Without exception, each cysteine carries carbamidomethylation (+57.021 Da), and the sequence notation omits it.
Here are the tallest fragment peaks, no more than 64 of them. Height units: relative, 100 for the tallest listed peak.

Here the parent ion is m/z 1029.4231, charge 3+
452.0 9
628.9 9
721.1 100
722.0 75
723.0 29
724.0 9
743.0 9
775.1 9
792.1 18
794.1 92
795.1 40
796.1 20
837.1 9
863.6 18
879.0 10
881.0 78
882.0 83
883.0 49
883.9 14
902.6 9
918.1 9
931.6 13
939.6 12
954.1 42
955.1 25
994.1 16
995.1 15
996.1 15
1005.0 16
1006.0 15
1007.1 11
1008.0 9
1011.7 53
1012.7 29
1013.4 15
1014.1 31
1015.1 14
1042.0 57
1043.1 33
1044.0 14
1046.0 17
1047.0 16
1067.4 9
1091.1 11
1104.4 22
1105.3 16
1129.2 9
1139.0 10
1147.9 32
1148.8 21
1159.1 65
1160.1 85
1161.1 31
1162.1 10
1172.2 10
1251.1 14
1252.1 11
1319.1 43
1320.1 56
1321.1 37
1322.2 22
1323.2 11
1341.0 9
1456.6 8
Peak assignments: 452.0 is y3 +NYR, 794.1 is y7, 954.1 is y8 +C, 1172.2 is y10 +FA, 1104.4 is y19^2+, 1147.9 is y20^2+ +S, 628.9 is b6, 792.1 is b7 +Y, 879.0 is b8 +S, 1042.0 is b9 +Y, 863.6 is b15^2+, 1456.6 is b26^2+, 775.1 is b7-NH3, 955.1 is y8 M+1, 1043.1 is b9 M+1
Proposed peptide: QGCPDAYSYPQDDQTSTFACPSGTNYR
Est. probability: 90%
Theoretical neutral mass: 3085.2454 Da
Precursor error: +0.7 ppm
Bond coverage: 10 of 26
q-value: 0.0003
Measured neutral mass: 3085.247 Da
Residues whose order the peaks leave open: Q1-A6, P10-T15, S16-T17, F18-A19, P21-T24, N25-Y26

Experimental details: The proteins were cleaved with trypsin. Fragment ions were generated by CID. Fragment m/z values are accurate only to about 0.5.